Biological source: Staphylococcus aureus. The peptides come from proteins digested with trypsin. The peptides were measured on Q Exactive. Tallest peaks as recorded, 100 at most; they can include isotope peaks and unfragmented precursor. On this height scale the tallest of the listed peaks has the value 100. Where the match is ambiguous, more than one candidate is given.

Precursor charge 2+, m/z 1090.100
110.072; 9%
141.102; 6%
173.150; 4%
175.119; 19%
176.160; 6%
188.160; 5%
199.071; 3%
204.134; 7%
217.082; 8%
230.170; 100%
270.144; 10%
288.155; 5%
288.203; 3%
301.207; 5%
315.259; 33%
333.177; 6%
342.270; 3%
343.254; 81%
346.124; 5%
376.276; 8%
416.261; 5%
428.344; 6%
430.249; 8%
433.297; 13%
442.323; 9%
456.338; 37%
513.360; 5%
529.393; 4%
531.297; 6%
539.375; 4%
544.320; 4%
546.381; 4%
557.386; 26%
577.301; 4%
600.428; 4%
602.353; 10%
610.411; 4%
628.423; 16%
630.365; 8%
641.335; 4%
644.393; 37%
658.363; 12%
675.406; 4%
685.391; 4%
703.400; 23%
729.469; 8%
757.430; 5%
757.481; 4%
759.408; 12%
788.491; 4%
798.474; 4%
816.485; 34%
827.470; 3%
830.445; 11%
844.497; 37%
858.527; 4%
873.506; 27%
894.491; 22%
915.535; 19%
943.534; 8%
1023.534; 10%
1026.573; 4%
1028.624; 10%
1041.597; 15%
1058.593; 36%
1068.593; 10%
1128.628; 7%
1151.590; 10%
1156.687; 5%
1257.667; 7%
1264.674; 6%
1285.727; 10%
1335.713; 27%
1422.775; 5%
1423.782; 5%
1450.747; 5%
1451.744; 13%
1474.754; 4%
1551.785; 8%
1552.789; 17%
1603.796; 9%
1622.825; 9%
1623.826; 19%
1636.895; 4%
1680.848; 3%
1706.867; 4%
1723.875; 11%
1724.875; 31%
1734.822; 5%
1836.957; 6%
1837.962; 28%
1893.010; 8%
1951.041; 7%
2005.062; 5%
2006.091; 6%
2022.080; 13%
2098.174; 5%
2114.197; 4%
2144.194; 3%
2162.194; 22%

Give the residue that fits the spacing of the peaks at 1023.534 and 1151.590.
The step is 128.056; glutamine (Q) has residue mass 128.059 and matches it.

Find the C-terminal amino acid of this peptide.
Arginine, written R.

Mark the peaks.
mz,ion
175.119,y1
288.203,y2
416.261,y3
544.320,y4
658.363,y5
757.430,y6
894.491,y7
1023.534,y8
1151.590,y9
1264.674,y10
1335.713,y11
1450.747,y12
1551.785,y13
1622.825,y14
1723.875,y15
1836.957,y16
343.254,b1
456.338,b2
557.386,b3
628.423,b4
729.469,b5
844.497,b6
915.535,b7
1028.624,b8
1156.687,b9
1285.727,b10
1422.775,b11
641.335,y5-NH3
539.375,b3-H2O
610.411,b4-H2O
315.259,a1
428.344,a2
529.393,a3
600.428,a4
199.071,int. TD-H2O
217.082,int. TD
110.072,H immonium
230.170,cleaved tag
1423.782,b11 13C

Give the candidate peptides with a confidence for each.
#1 (tmt)-LLTATDALQEHVNQQIR (confidence 99%)

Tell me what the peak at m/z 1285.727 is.
The peak at m/z 1285.727 comes from b10, that is, the first 10 residues (LLTATDALQE), charge 1+.

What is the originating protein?
GTPases (Dynamin-related) (SAMEA70245418_01047, A0A7I8NK77), residues 402 to 418 (other genes whose proteins hold it: 22).